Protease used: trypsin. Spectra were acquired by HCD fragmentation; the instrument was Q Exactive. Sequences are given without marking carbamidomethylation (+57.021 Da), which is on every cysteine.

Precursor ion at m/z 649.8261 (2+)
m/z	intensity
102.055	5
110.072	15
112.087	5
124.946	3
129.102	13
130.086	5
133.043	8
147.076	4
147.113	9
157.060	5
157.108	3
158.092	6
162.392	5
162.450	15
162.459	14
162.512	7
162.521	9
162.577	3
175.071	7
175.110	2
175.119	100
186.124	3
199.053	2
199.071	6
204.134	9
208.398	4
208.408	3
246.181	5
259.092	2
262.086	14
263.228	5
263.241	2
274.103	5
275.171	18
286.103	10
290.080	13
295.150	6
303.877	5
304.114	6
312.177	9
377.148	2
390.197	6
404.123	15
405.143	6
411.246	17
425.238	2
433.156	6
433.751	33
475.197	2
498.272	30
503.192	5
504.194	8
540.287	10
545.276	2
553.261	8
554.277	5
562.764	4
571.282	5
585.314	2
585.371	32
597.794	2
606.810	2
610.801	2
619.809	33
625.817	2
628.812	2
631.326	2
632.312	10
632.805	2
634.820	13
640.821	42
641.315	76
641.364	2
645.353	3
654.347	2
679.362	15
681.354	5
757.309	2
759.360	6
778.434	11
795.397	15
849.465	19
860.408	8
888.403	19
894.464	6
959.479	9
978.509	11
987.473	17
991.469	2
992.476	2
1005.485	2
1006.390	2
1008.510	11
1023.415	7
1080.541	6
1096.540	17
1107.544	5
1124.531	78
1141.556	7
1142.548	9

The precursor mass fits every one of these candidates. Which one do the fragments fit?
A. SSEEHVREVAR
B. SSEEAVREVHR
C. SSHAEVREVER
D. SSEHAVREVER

B fits best.

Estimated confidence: firm, 99%
Explained peaks: 175.12 y1, 1124.53 b10, 641.32 parent-NH3^2, 640.82 parent-H2O^2, 433.75 y7^2, 498.27 y8^2, 888.40 b8, 849.47 y7-NH3, 411.25 y3, 987.47 b9, 1096.54 a10, 679.36 y5-NH3, 110.07 H immonium, 778.43 y6-NH3, 978.51 y8-NH3, 540.29 y4, 286.10 b3-H2O, 312.18 y2, 959.48 a9, 860.41 a8, 504.19 b5, 175.07 b2, 433.16 b4, 158.09 y1-NH3, 304.11 b3, 759.36 b7, 295.15 y2-NH3, 112.09 R-NH3 immonium, 554.28 y9-NH3^2, 157.06 b2-H2O, 1107.54 y9-NH3, 102.06 E immonium, 147.08 a2, 562.76 b10^2, 157.11 y1-H2O, 597.79 y10-NH3^2, 425.24 y7-NH3^2, 259.09 int(EE)